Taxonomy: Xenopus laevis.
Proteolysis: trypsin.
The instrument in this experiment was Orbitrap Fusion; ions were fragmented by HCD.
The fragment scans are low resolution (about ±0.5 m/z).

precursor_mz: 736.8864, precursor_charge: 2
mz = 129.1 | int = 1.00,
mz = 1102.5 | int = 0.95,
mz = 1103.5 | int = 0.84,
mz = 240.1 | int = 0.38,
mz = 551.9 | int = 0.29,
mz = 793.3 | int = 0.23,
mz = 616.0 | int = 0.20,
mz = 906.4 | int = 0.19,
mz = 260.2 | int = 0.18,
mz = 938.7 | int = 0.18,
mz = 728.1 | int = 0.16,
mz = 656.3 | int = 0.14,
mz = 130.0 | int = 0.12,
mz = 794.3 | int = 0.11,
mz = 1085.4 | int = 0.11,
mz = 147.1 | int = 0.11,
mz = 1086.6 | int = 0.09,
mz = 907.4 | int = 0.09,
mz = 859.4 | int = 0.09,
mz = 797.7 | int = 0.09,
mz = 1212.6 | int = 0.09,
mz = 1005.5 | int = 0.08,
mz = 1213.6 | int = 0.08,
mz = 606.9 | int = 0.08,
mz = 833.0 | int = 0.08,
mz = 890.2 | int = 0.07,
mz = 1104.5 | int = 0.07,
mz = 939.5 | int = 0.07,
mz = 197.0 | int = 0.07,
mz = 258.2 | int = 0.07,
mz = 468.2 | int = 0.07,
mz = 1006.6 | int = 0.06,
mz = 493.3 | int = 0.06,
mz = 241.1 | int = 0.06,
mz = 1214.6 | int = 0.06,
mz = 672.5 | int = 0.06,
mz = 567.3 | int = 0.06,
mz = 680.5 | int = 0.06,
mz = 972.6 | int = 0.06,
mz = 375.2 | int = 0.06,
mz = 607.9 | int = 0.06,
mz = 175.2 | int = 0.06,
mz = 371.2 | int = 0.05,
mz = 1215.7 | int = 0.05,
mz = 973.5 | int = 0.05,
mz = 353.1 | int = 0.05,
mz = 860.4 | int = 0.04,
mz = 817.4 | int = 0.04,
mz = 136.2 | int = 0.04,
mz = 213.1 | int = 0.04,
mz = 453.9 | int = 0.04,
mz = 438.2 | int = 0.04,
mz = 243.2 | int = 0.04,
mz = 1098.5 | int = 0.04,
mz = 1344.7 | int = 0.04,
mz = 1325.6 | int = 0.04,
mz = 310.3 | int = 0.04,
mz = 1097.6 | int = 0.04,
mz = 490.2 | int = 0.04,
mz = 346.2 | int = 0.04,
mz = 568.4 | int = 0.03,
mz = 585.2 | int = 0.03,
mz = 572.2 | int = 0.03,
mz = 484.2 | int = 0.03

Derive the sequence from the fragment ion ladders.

Charge 2+ and m/z 736.8864 put the neutral mass of the precursor at 1471.758 Da.

y ladder, read from the C-terminal end, beginning with water plus a proton (19.018):
y1 175.2: +156.2 = R
y3 346.2: +171.0 = possibly G + N (order not shown)
y4 493.3: +147.1 = F
y5 656.3: +163.0 = Y
y6 793.3: +137.0 = H
y7 906.4: +113.1 = L/I
y8 1005.5: +99.1 = V
y9 1102.5: +97.0 = P
From the final y ion to the whole peptide (MH+): 370.3 = a gap, left open

The b ladder begins at 1.007 (a proton) and is read from the N-terminus:
b2 243.2: +242.2 = possibly E + L/I, or K/Q + N (order not shown)
b3 371.2: +128.0 = K/Q
b4 468.2: +97.0 = P
b5 567.3: +99.1 = V
b7 817.4: +250.1 = possibly C + F, or C + M(+15.99), or H + L/I, or S + Y (order not shown)

Together the steps give (242.2 Da)(K/Q)PVLHYF(171.0 Da)R, with each open stretch written as its mass. L stands for leucine or isoleucine, which have the same mass.

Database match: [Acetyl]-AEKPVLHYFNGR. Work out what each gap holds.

The gap of 242.2 is [Acetyl]-AE, calculated 242.090.
The gap of 171.0 is NG, calculated 171.064.
Total: 1471.757 Da calculated, 1471.758 Da from the precursor.

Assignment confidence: 99%
Explained peaks:
175.2 → y1
346.2 → y3
493.3 → y4
656.3 → y5
793.3 → y6
906.4 → y7
1005.5 → y8
1102.5 → y9
551.9 → y9^2
616.0 → y10^2
243.2 → b2
371.2 → b3
468.2 → b4
567.3 → b5
817.4 → b7
1085.4 → y9-NH3
353.1 → b3-H2O
728.1 → prec-H2O^2
136.2 → immonium Y
794.3 → y6+i
907.4 → y7+i
1006.6 → y8+i
1103.5 → y9+i